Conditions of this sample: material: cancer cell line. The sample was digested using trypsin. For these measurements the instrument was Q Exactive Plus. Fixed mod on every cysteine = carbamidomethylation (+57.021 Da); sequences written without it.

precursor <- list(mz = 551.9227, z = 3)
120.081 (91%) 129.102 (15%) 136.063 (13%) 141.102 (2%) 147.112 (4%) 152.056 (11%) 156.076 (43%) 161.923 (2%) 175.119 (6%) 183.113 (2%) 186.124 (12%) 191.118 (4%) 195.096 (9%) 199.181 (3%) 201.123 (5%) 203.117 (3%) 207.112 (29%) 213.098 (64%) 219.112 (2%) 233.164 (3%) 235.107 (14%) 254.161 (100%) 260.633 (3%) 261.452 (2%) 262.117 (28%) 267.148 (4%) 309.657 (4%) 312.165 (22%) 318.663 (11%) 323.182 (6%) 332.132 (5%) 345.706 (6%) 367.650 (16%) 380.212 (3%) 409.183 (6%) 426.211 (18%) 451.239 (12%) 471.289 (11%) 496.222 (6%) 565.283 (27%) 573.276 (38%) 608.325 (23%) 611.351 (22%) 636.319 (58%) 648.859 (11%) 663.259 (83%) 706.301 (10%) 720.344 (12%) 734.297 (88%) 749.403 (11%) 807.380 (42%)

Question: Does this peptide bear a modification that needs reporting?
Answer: The answer is yes: phosphorylation on S3.

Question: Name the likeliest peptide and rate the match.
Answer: RPS(ph)QNAISFFNVGH (prob. 0.99)

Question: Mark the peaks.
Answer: immonium F 120.081, y1 156.076, int(IS-H2O) 183.113, int(IS) 201.123, int(SF-CO) 207.112, y2 213.098, int(SF) 235.107, b2 254.161, int(FN) 262.117, y3 312.165, b6-H3PO4++ 318.663, b3-H3PO4 323.182, b5++ 332.132, b6++ 367.650, y4-NH3 409.183, y4 426.211, b4-H3PO4 451.239, int(SFFN) 496.222, b5-H3PO4 565.283, y5 573.276, b6-H3PO4 636.319, b5 663.259, a6 706.301, y6 720.344, b6 734.297, b7-H3PO4 749.403, y7 807.380

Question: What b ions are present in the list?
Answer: b2, b5 and b6.

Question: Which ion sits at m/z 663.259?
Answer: m/z 663.259 represents b5, namely the first 5 residues (RPSQN), charge 1+.

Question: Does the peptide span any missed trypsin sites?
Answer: No missed sites.